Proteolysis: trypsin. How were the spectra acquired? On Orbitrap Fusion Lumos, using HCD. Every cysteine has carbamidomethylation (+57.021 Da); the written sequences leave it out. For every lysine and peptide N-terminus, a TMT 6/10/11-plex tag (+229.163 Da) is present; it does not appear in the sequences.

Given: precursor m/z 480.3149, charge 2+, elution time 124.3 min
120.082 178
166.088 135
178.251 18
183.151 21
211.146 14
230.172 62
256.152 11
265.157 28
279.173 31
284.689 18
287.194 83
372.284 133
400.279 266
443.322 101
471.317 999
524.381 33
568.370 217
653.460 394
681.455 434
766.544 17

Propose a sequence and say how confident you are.
- GLAPLIF	0.99

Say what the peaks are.
120.082 (imm(F)); 166.088 (y1); 183.151 (int. PL-CO); 211.146 (int. PL); 230.172 (whole tag); 279.173 (y2); 287.194 (b1); 372.284 (a2); 400.279 (b2); 443.322 (a3); 471.317 (b3); 568.370 (b4); 653.460 (a5); 681.455 (b5)

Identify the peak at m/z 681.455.
The peak at m/z 681.455 is assigned to b5, which represents the first 5 residues (GLAPL), charge 1+.

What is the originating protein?
DNA ligase (ligA, B8FP44), residues 500 to 506.